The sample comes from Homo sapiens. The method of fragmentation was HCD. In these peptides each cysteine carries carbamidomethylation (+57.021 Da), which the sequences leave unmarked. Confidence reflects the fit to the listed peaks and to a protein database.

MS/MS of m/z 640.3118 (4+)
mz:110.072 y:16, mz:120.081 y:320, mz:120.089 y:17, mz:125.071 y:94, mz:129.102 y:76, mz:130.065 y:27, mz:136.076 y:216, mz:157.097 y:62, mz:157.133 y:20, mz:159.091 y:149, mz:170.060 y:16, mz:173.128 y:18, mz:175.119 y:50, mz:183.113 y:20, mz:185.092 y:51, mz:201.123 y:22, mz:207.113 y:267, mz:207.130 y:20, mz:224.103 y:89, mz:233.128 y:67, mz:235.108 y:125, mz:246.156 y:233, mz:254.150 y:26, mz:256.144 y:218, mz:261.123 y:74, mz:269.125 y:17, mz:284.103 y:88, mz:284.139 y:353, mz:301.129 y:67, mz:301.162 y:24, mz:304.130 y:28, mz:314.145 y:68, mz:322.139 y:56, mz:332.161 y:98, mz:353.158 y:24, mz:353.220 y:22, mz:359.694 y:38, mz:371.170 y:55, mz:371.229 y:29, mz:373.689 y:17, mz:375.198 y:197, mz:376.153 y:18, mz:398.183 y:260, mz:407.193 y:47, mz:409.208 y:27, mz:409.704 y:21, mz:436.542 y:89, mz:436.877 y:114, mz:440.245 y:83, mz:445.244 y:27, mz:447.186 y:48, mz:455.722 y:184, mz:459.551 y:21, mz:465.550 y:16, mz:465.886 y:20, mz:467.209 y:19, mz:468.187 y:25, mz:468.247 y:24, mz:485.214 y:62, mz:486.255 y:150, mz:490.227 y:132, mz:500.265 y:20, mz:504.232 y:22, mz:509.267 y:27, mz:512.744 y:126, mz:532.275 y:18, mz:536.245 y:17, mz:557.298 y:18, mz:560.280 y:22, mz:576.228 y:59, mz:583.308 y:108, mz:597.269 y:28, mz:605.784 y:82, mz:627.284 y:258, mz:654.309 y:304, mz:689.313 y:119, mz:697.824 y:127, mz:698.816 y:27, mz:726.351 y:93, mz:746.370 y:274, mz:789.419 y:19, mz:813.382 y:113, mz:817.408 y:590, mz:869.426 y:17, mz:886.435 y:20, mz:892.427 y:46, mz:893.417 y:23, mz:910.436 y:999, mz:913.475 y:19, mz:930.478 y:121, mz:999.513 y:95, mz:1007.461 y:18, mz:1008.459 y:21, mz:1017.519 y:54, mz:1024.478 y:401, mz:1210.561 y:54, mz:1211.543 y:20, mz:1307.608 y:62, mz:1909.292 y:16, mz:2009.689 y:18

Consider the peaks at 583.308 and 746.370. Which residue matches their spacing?
The gap is 163.062, which matches tyrosine (Y), residue mass 163.063.

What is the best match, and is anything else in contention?
- KIEDPYAISFSPWNPSVHDEAR: 99%

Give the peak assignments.
imm. H 110.072; imm. F 120.081; imm. Y 136.076; int(SP-CO) 157.097; imm. W 159.091; int(IS-CO) 173.128; y1 175.119; int(IS-H2O) 183.113; int(SP) 185.092; int(IS) 201.123; int(YA-CO) 207.113; int(PY-CO) 233.128; int(YA) 235.108; y2 246.156; int(PW-CO) 256.144; int(PY) 261.123; int(PW) 284.139; int(WN) 301.129; int(SFS-H2O) 304.130; y5^2+ 314.145; int(SFS) 322.139; int(PYA) 332.161; int(SPW-H2O) 353.158; b3-H2O 353.220; int(SPW) 371.170; b3 371.229; b6^2+ 373.689; y3 375.198; int(DPY) 376.153; int(PWN) 398.183; y7^2+ 407.193; b7^2+ 409.208; y11^3+ 436.542; y11^3+ isotope 436.877; int(PYAI) 445.244; int(DPYA) 447.186; y8^2+ 455.722; y12^3+ 465.550; y12^3+ isotope 465.886; b4-H2O 468.247; int(SPWN) 485.214; b4 486.255; y4 490.227; b9-H2O^2+ 500.265; y9-NH3^2+ 504.232; b9^2+ 509.267; y9^2+ 512.744; int(PYAIS) 532.275; int(PSVHD) 536.245; b5 583.308; y10-NH3^2+ 597.269; y10^2+ 605.784; y5 627.284; y11^2+ 654.309; y12-NH3^2+ 689.313; y12^2+ 697.824; y6 726.351; b6 746.370; y7 813.382; b7 817.408; y8-H2O 892.427; y8-NH3 893.417; y8 910.436; b9-H2O 999.513; y9-NH3 1007.461; y9-NH3 isotope 1008.459; b9 1017.519; y9 1024.478; y10 1210.561; y11 1307.608